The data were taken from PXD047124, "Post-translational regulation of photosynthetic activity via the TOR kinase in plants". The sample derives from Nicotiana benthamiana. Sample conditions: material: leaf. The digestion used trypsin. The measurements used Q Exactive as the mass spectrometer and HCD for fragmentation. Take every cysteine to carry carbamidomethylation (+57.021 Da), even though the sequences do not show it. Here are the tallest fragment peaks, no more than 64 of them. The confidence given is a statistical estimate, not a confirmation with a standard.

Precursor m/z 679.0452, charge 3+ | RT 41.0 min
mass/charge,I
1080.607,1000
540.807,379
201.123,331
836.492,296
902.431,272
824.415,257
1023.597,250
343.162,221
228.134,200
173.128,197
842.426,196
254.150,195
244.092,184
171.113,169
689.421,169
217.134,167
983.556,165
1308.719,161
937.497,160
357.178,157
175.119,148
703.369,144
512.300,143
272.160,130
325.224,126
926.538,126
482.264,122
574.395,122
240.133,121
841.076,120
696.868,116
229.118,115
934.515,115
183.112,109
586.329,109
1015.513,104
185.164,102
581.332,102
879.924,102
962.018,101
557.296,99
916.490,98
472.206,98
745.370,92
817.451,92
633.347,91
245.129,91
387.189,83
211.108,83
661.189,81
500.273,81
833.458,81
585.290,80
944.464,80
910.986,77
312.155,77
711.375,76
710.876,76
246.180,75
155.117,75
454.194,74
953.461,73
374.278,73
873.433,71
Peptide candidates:
1. LGTVEVQDLPFFDTVKVK	uncertain
2. IGTVEVQDLPFFDTVKVK	uncertain
These differ only by I and L, which have the same mass.
Fragment matches (top candidate): 246.180: y2 +VK, 374.278: y3 +K, 574.395: y5 +TV, 689.421: y6 +D, 836.492: y7 +F, 983.556: y8 +F, 1080.607: y9 +P, 540.807: y9^2+, 1308.719: y11 +DL, 171.113: b2 +LG, 272.160: b3 +T, 500.273: b5 +VE, 842.426: b8 +VQD, 254.150: b3-H2O, 482.264: b5-H2O, 581.332: b6-H2O, 824.415: b8-H2O, 937.497: b9-H2O, 173.128: TV-CO internal, 183.112: TV-H2O internal, 201.123: TV internal, 211.108: VE-H2O internal, 217.134: PF-CO internal, 228.134: VQ internal, 229.118: VE internal, 244.092: QD internal, 245.129: PF internal, 343.162: VQD internal, 357.178: EVQ internal, 387.189: GTVE internal, 472.206: EVQD internal